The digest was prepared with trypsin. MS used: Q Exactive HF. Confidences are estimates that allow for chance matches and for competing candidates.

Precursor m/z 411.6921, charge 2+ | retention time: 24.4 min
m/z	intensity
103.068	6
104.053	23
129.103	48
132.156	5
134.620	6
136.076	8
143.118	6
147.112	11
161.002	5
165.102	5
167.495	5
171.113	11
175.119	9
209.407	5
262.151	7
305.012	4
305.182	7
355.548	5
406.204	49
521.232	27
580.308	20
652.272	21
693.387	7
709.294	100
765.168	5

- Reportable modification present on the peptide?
  No modifications to list.

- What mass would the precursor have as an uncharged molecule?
  Evaluating 2 × (m/z − 1.00728) gives 821.370 Da.

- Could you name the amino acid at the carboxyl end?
  R = arginine.

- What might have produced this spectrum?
  IGMDGSSR (0.99)

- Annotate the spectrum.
  y7 709.294 | y4 406.204 | y5 521.232 | imm(M) 104.053 | y6 652.272 | b2 171.113 | y1 175.119 | y2 262.151 | a2 143.118